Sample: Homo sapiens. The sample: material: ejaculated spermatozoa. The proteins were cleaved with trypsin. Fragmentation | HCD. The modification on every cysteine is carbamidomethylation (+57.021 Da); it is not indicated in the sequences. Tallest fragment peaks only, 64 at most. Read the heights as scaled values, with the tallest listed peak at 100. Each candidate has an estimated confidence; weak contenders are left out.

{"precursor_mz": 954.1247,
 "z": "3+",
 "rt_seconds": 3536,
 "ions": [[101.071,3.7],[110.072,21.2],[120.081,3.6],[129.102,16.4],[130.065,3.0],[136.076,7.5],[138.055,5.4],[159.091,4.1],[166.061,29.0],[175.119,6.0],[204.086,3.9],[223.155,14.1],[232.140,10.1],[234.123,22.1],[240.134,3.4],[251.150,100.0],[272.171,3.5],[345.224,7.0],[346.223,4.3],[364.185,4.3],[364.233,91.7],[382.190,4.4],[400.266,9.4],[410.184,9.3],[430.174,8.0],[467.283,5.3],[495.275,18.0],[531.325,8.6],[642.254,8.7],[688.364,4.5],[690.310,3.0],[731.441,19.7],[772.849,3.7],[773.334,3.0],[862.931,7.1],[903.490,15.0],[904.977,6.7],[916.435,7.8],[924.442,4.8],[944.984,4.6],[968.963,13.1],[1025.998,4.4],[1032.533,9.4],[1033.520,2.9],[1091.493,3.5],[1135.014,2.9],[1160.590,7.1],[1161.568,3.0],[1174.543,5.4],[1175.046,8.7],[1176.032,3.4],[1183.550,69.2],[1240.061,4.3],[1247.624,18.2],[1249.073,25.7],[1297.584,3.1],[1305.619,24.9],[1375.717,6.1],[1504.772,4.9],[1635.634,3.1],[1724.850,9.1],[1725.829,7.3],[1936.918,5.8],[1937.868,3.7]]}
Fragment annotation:
* 175.12 = y1 +R
* 232.14 = y2 +G
* 345.22 = y3 +I
* 531.33 = y5 +SV
* 731.44 = y7 +SI
* 903.49 = y9 +GD
* 1032.53 = y10 +E
* 1160.59 = y11 +Q
* 1247.62 = y12 +S
* 1375.72 = y13 +K
* 688.36 = y13++
* 1504.77 = y14 +E
* 1724.85 = y16 +GY
* 862.93 = y16++
* 1936.92 = y18 +PD
* 968.96 = y18++
* 1026.00 = y19++ +N
* 1135.01 = y21++ +SM
* 1183.55 = y22++ +P
* 1249.07 = y23++ +M
* 1305.62 = y24++ +L
* 916.44 = y25+++ +H
* 251.15 = b2 +IH
* 364.23 = b3 +L
* 495.28 = b4 +M
* 924.44 = b8
* 1174.54 = y22-H2O++
* 1175.05 = y22-NH3++
* 1240.06 = y23-H2O++
* 346.22 = b3-H2O
* 223.16 = a2
* 467.28 = a4
* 382.19 = internal-HLM
* 430.17 = internal-PSMN
* 642.25 = internal-PSMNPD
* 690.31 = internal-PDGYEK
* 101.07 = imm(Q)
* 110.07 = imm(H)
* 136.08 = imm(Y)
Likeliest peptide: IHLMPSMNPDGYEKSQEGDSISVIGR
ID confidence: 99%
Alternatives: none
PTMs: none
Calculated monoisotopic mass: 2859.3531 Da
Precursor error: -0.3 ppm
Backbone bonds with an ion: 19 of 25
Protein match: Carboxypeptidase D (CPD, O75976)
Protein positions: 600-625
Taxon: Homo sapiens
Neutral mass: 2859.352 Da
Residues whose order the peaks leave open: S6-M7, P9-D10, G11-Y12, G18-D19, S20-I21, S22-V23